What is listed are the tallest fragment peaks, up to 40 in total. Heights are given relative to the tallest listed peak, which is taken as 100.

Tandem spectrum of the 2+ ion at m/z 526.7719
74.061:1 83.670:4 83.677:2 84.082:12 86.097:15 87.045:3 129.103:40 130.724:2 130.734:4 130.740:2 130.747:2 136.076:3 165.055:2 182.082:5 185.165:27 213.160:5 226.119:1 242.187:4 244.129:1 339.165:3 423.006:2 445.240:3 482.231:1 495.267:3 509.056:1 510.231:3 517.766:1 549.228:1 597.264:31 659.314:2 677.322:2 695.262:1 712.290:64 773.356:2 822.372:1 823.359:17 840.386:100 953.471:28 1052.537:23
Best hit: VLKDSGRDY (0.99)
Modifications: none
Chemical formula: C45H73N13O16
Precursor error: -0.5 ppm
Matched intensity: 81%
Cleavages seen: 6 of 8
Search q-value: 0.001
Protein match: Apolipoprotein A-I (APOA1, P02647)
Location: 45-53
Species: Homo sapiens
Precursor neutral mass: 1051.529 Da
Assigned peaks: immonium K-NH3 = 84.082; immonium L/I = 86.097; immonium Y = 136.076; y1 = 182.082; a2 = 185.165; b2 = 213.160; int(LK) = 242.187; int(KD) = 244.129; y4 = 510.231; parent-H2O(2+) = 517.766; y5 = 597.264; y6-NH3 = 695.262; y6 = 712.290; y7-H2O = 822.372; y7-NH3 = 823.359; y7 = 840.386; y8 = 953.471; parent = 1052.537

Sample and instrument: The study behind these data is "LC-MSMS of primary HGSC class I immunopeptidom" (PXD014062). The origin of the sample is Homo sapiens. The sample: material: ovarian tumor tissue; clinical group: high-grade serous ovarian carcinoma; extract: MHC class I immunoprecipitated peptides (W6/32). Enzyme: none (no digestion step). The peptides were measured on Q Exactive HF.